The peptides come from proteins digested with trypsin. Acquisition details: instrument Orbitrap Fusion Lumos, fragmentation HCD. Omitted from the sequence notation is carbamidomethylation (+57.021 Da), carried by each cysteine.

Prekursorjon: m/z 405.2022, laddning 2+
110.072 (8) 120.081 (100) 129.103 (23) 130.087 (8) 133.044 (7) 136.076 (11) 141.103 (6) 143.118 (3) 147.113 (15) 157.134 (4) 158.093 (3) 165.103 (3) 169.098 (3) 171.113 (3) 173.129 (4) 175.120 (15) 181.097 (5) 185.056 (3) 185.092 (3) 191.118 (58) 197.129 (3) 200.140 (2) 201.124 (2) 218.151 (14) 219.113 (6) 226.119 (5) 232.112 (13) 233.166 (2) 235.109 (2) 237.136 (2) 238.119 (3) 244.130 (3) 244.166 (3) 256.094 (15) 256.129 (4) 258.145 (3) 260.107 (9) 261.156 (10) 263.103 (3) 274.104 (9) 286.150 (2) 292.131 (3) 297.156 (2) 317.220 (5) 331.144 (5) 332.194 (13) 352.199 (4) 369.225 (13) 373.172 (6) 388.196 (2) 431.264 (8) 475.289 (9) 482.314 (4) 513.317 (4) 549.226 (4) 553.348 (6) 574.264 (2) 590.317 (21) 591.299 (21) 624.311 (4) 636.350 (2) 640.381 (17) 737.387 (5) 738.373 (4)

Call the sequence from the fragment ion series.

Since the precursor at m/z 405.2022 has charge 2+, its neutral mass is 808.390 Da.

The y series goes from the C-terminus, and its starting value is water plus a proton (19.018):
y1 147.113: +128.095 = K
y2 261.156: +114.043 = N
y3 332.194: +71.038 = A
y4 431.264: +99.070 = V
y5 591.299: +160.035 = C(+57.02)
Last y -> MH+ (whole peptide): 218.10 = maybe A + F; order not shown

These singly charged ions give only part of the sequence: (218.10 Da)CVANK.

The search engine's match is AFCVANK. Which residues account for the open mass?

218.10: AF, 218.106 by calculation
Its calculated mass is 808.390 Da, and the precursor gives 808.390.

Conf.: 99%
Labelled peaks:
120.081 immonium F
129.103 y1-H2O
130.087 y1-NH3
133.044 immonium C(cam)
143.118 int(VA-CO)
147.113 y1
171.113 int(VA)
191.118 a2
219.113 b2
232.112 int(CV-CO)
244.130 y2-NH3
260.107 int(CV)
261.156 y2
331.144 int(CVA)
332.194 y3
431.264 y4
574.264 y5-NH3
591.299 y5
Likely also present: APSALPPR/2 at m/z 404.74, with b2 169.098, y1 175.120, b3 256.129, y3 369.225, y4 482.314, y5 553.348, y6 640.381